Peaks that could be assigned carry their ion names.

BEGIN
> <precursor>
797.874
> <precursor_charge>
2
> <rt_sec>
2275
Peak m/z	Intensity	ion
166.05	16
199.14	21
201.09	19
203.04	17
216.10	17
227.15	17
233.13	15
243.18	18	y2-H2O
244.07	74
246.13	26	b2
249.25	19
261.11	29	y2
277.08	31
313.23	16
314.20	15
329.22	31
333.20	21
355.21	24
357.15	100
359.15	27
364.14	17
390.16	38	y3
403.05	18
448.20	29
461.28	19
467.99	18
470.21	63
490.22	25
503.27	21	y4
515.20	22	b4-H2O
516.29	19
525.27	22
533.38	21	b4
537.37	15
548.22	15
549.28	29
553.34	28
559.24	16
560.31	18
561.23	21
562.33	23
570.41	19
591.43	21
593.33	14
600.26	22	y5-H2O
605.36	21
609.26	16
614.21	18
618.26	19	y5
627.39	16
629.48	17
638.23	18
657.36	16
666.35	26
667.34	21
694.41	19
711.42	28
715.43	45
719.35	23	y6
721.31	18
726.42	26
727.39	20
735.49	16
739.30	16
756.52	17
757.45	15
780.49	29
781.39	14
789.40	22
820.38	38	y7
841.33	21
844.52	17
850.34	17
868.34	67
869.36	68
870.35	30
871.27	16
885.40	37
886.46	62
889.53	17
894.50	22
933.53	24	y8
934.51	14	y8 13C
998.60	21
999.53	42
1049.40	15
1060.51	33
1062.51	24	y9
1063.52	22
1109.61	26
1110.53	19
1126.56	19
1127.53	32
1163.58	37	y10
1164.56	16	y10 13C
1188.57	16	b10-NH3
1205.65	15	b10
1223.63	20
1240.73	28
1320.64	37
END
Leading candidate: MNWTEITTDLENK - 99%
Modified residues: none
Theoretical neutral mass: 1593.7345 Da
Share of listed intensity explained: 17%
Backbone bonds with an ion: 10 of 12
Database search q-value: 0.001
Precursor neutral mass: 1593.733 Da

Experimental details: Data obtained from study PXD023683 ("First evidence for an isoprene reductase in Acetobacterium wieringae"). Experimental condition: organism: enrichment culture (Acetobacterium wieringae and Comamonas sp.); material: cells; medium: H2/bicarbonate minimal medium; treatment: no isoprene; time: 10 days. Proteolytic enzyme: trypsin. Setup: Orbitrap Fusion Lumos, HCD. MS2 resolution: low (0.5 m/z tolerance).